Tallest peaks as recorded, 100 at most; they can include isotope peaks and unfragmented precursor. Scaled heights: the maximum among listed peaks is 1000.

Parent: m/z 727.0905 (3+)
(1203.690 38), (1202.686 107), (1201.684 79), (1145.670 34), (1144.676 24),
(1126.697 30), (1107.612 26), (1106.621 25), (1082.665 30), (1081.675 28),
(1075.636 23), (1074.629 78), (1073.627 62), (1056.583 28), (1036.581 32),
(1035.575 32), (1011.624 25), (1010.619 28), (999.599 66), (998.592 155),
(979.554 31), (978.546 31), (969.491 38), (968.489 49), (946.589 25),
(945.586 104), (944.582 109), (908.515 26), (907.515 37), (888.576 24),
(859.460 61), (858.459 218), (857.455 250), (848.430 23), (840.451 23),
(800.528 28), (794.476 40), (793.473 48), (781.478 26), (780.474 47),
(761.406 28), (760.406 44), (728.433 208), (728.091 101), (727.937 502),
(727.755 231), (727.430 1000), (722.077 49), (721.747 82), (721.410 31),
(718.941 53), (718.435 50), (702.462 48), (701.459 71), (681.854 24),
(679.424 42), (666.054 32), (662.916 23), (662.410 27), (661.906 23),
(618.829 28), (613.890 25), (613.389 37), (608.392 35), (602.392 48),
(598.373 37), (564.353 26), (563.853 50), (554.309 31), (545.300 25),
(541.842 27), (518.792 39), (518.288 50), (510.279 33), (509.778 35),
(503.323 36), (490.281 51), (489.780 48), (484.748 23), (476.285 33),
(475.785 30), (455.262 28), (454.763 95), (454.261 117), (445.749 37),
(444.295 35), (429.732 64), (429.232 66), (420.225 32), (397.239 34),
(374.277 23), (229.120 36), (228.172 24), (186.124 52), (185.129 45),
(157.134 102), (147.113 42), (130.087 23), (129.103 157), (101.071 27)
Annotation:
147.113: y1 +K
420.225: y3 +WS
760.406: y6 +PKD
857.455: y7 +P
429.232: y7++
185.129: b2 +AL
1081.675: b10
661.906: b12++ +IQ
129.103: y1-H2O
130.087: y1-NH3
968.489: y8-NH3
484.748: y8-NH3++
840.451: y14-NH3++
157.134: a2
721.410: p-NH3+++
101.071: imm Q
429.732: y7++ 13C
662.410: b12++ 13C
662.916: b12++ 13C2
761.406: y6 13C
858.459: y7 13C
859.460: y7 13C2
969.491: y8-NH3 13C
Plausible peptides:
- ALGKLDKLLEIQPPKDWSK | 0.99
Theoretical neutral mass: 2178.2412 Da | Intensity explained: 21% | Bond coverage: 6 of 18 | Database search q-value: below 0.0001 | Protein: Methylene-tetrahydrofolate reductase C terminal (SAMN02745219_00965, A0A1M6DLW0) | Residues the ladder does not order: A1-L2, G3-E10, I11-Q12, P14-D16, W17-S18

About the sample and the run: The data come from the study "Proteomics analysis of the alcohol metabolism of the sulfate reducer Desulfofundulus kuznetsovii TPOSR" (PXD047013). Species: Desulfofundulus sp. TPOSR. Sample conditions: strain: TPOSR (DSM 110707); genome: GCF_011393055.1; material: cells; treatment: lactate (20 mM) as electron donor; time: mid-exponential phase. The peptides result from digestion with trypsin. The mass spectrometer used was Orbitrap Exploris 480, with HCD as the fragmentation method.